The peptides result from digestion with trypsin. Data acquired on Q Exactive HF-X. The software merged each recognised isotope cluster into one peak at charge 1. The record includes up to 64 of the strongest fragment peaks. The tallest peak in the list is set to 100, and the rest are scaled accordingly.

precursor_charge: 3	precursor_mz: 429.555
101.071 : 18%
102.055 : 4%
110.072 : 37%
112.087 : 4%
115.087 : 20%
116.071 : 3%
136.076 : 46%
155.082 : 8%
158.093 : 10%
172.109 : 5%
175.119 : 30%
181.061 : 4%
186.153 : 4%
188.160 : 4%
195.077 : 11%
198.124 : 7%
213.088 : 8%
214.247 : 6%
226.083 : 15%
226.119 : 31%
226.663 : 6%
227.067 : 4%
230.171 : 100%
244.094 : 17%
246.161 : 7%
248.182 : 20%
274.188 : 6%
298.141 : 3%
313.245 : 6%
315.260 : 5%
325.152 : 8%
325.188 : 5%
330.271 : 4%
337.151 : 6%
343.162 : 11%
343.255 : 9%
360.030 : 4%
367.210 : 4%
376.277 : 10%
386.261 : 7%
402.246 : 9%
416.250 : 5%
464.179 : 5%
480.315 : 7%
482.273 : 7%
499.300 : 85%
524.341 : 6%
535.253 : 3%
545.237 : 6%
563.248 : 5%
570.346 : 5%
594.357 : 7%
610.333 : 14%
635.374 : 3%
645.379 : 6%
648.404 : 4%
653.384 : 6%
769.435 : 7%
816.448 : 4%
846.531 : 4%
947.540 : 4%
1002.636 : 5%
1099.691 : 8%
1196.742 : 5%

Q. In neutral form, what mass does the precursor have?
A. Computed: 1285.643 Da. Method: (m/z − 1.00728) × 3.

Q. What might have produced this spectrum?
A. QDVYGPQPQVR [very high]

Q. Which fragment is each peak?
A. 101.07 a1 | 112.09 imm. R-NH3 | 136.08 imm. Y | 158.09 y1-NH3 | 175.12 y1 | 226.08 b2-H2O | 227.07 b2-NH3 | 244.09 b2 | 274.19 y2 | 325.15 b3-H2O | 325.19 int(PQV) | 343.16 b3 | 402.25 y3 | 482.27 y4-NH3 | 499.30 y4 | 535.25 a5 | 545.24 b5-H2O | 563.25 b5 | 610.33 y5-NH3

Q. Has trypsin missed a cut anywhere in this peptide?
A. No missed cleavages.

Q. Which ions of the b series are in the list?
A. b2, b3 and b5.

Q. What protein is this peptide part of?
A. Catenin delta-1 (CTNND1, O60716), residues 254 to 264.